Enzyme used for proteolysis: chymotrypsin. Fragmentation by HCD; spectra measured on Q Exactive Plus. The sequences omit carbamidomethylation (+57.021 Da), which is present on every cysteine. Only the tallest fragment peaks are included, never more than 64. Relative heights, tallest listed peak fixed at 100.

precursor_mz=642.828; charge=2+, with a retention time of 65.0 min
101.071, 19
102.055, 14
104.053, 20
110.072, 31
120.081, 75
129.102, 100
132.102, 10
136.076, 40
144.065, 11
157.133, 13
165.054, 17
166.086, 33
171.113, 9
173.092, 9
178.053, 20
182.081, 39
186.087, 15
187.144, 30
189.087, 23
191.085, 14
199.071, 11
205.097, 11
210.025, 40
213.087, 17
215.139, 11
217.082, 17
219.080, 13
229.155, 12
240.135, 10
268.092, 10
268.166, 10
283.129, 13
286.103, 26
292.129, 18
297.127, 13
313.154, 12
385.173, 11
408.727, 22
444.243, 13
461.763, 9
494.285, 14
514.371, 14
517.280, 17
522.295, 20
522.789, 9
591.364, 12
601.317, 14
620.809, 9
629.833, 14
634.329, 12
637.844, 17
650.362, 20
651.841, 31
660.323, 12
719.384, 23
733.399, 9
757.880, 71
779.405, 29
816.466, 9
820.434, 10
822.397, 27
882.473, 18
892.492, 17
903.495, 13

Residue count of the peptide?
Number of residues: 11.

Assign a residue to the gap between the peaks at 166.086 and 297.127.
Gap: 131.041 | Match: methionine (M) | Residue mass: 131.040

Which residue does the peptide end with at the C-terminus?
It is phenylalanine (F).

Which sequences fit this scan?
DTSVKEKISMF (prob. 0.99)

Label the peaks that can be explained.
102.055 imm. E, 104.053 imm. M, 120.081 imm. F, 166.086 y1+, 189.087 a2+, 199.071 b2-H2O+, 217.082 b2+, 286.103 b3-H2O+, 297.127 y2+, 385.173 b4-H2O+, 444.243 internal SVKE, 660.323 b6+, 882.473 y7+